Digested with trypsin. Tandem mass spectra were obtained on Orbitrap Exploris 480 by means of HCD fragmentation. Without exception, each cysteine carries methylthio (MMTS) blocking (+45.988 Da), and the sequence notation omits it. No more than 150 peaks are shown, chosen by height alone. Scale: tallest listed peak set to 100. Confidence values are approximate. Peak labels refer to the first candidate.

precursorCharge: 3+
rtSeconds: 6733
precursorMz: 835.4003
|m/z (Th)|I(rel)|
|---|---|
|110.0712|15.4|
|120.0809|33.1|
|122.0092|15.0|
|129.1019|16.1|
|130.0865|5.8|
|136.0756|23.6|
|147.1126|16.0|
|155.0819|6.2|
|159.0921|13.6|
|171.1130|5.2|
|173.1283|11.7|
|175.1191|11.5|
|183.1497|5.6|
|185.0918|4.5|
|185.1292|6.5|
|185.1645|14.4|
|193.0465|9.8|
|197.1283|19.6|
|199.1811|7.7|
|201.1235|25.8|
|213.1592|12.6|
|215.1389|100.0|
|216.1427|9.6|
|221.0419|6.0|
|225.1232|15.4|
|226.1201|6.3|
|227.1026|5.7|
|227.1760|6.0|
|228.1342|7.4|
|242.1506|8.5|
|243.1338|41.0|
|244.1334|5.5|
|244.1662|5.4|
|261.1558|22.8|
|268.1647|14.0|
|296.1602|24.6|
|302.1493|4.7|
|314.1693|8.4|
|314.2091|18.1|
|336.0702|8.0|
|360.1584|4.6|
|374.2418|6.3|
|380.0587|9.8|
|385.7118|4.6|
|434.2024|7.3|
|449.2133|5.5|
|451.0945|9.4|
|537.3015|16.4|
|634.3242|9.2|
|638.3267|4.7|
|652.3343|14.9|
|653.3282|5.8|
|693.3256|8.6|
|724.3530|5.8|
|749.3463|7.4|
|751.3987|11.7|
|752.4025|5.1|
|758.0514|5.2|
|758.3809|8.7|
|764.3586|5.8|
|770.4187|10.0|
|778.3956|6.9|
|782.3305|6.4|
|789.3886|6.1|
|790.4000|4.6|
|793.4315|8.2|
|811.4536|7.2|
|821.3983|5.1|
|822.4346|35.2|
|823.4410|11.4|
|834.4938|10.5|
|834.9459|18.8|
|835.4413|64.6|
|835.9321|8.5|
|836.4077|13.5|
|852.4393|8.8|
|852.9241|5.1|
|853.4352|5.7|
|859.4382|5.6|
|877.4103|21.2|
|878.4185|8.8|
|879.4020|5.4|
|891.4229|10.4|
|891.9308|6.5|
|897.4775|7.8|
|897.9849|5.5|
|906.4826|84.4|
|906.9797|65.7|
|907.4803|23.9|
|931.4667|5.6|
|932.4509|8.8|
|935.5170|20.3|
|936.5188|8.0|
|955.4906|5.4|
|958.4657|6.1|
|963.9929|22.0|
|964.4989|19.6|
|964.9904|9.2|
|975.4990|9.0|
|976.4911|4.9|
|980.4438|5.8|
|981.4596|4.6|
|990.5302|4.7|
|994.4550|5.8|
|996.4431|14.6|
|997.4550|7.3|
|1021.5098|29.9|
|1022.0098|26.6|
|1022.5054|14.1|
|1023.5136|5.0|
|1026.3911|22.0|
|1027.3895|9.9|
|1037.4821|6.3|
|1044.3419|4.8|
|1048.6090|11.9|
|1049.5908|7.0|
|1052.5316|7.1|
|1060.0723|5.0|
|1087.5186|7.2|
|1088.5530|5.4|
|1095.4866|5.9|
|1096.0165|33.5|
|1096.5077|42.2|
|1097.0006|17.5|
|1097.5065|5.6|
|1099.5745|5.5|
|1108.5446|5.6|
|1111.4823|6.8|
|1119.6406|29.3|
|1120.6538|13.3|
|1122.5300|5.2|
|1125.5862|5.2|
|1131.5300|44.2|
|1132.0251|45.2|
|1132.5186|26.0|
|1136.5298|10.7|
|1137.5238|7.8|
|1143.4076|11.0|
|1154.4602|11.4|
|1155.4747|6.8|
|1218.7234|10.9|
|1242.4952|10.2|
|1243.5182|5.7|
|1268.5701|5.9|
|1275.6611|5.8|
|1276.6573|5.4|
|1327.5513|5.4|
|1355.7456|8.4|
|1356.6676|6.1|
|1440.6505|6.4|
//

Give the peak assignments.
y1 = 147.1126, y2 = 261.1558, y3 = 374.2418, y4 = 537.3015, y5 = 652.3343, y6 = 751.3987, y7 = 822.4346, y8 = 935.5170, y9 = 1048.6090, y10 = 1119.6406, y11 = 1218.7234, y14^2 = 793.4315, y16^2 = 906.4826, y17^2 = 963.9929, y18^2 = 1021.5098, y19^2 = 1096.0165, y20^2 = 1131.5300, b2 = 243.1338, b3 = 314.1693, b20^2 = 1122.5300, y1-H2O = 129.1019, y1-NH3 = 130.0865, y2-NH3 = 244.1334, y5-H2O = 634.3242, y16-H2O^2 = 897.4775, y17-NH3^2 = 955.4906, b2-H2O = 225.1232, b3-H2O = 296.1602, a2 = 215.1389, VA internal = 171.1130, LA internal = 185.1292, AC-CO internal = 193.0465, LI-CO internal = 199.1811, AC internal = 221.0419, PE internal = 227.1026, LI internal = 227.1760, LN internal = 228.1342, ACD internal = 336.0702, CDD internal = 380.0587, ACDD internal = 451.0945, H immonium = 110.0712, Y immonium = 136.0756, a2 13C = 216.1427, y6 13C = 752.4025, y7 13C = 823.4410, y16-H2O^2 13C = 897.9849, y16^2 13C = 906.9797, y16^2 13C2 = 907.4803, y8 13C = 936.5188, y17^2 13C = 964.4989, y18^2 13C = 1022.0098, y18^2 13C2 = 1022.5054, y10 13C = 1120.6538, y20^2 13C = 1132.0251, y20^2 13C2 = 1132.5186

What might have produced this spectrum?
ELACDDPETEHVALIAVDYLNK, confident, 99%